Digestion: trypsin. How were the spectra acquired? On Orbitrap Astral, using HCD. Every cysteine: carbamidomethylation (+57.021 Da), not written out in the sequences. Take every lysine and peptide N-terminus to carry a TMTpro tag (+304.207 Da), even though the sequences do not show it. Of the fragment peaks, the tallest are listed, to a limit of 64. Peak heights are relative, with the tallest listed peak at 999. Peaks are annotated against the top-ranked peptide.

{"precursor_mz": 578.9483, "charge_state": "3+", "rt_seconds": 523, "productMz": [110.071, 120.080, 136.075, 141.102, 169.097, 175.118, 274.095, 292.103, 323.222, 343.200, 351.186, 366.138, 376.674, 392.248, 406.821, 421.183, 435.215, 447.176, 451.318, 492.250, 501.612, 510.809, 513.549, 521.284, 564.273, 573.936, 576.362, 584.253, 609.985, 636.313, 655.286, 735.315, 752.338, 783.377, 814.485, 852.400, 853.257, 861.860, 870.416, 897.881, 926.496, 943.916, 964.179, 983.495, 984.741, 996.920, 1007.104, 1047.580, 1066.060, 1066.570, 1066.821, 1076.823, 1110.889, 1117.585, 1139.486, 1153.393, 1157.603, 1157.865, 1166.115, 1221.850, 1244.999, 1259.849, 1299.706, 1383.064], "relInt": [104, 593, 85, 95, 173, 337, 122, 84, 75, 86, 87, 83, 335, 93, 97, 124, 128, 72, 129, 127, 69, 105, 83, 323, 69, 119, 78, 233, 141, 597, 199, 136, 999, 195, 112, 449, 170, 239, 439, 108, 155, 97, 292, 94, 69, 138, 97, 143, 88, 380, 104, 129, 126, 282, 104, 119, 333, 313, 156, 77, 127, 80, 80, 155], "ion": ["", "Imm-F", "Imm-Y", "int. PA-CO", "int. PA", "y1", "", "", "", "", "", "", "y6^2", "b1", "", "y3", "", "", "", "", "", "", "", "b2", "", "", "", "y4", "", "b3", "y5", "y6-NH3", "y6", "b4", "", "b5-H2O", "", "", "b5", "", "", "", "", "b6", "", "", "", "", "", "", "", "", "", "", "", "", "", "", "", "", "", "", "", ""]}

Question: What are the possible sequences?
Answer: SEDFSLPAYMDR
Match probability: 0.99